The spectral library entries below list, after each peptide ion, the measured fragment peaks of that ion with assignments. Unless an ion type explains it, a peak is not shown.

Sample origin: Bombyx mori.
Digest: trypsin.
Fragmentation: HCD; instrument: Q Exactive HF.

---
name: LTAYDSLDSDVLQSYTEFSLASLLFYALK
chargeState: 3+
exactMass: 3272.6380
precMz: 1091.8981
mz: [1602.883,1421.684,1372.797,1293.627,1275.617,1225.724,1180.537,1162.530,1138.696,1081.468,1025.606,954.571,879.412,867.543,764.382,754.454,746.367,641.368,564.269,494.299,331.235,268.167,260.198,251.104,242.187,242.151,235.108,231.098,223.108,215.140,213.160,213.088,201.124,197.129,187.145,185.165,173.129,147.113,136.076,130.087,129.103,120.081]
intensity: [0.13,0.20,0.21,0.18,0.09,0.30,0.30,0.14,0.20,0.17,0.58,0.53,0.10,0.18,0.10,0.35,0.11,0.38,0.10,0.31,0.24,0.20,0.20,0.09,0.12,0.14,0.09,0.14,0.10,0.15,0.16,0.09,0.14,0.19,0.14,0.11,0.10,0.43,1.00,0.21,0.41,0.72]
ann: ["y14","b13","y12","b12","b12-H2O","y11","b11","b11-H2O","y10","b10","y9","y8","b8","y7","b7","y6","b7-H2O","y5","b5","y4","y3","b3-H2O","y2","SY internal","y2-H2O","LQ internal","AY internal","TE internal","SY-CO internal","b2","VL internal","TE-H2O internal","SL internal","b2-H2O","a2","VL-CO internal","SL-CO internal","y1","Imm-Y","y1-NH3","y1-H2O","Imm-F"]
Posterior probability: 0.99

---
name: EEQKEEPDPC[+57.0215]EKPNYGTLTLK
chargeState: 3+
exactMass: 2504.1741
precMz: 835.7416
mz: [1520.780,1263.701,1134.656,1060.026,1006.559,995.980,985.411,967.401,866.934,829.729,773.331,760.894,755.321,751.889,727.314,644.289,626.280,515.227,369.142,361.246,260.197,241.083,231.098,147.113,136.076,130.086,129.102]
intensity: [0.07,0.08,0.08,0.07,0.64,0.12,0.37,0.19,0.19,0.31,0.21,1.00,0.15,0.08,0.09,0.10,0.13,0.13,0.11,0.09,0.12,0.12,0.10,0.23,0.14,0.13,0.75]
ann: ["y13","y11","y10","y18 2+","y9","y17 2+","b8","b8-H2O","y15 2+","p-H2O 3+","b6","y13 2+","b6-H2O","y13-H2O 2+","PDPC[+57.0215]EK internal","b5","b5-H2O","PC[+57.0215]EK internal","b3-H2O","y3","y2","b2-H2O","a2","y1","Imm-Y","y1-NH3","y1-H2O"]
Posterior probability: 0.99

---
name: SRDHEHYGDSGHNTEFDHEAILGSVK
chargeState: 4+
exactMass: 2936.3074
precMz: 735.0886
mz: [1097.440,1088.505,1006.971,992.896,920.947,816.488,812.338,774.646,762.328,750.967,731.084,730.833,730.581,707.953,687.442,625.270,549.224,503.321,496.227,477.277,463.199,390.236,381.669,359.168,147.113,136.076,130.087,129.103,120.081]
intensity: [0.14,0.12,0.20,0.38,0.14,0.17,0.12,0.47,0.23,0.33,0.36,0.37,0.21,0.14,0.25,0.31,0.17,0.14,0.13,0.12,0.13,0.16,0.49,0.17,0.74,0.63,0.48,1.00,0.31]
ann: ["b9","y20 2+","y19 2+","b17 2+","y17 2+","y8","b21 3+","b20 3+","b6","b19 3+","p-NH3 4+ iso1","p-NH3 4+","p-H2O 4+","b18 3+","y7","b5","b9 2+","y5","b4","y9 2+","b7 2+","y4","b6 2+","b3","y1","Imm-Y","y1-NH3","y1-H2O","Imm-F"]
Posterior probability: 0.99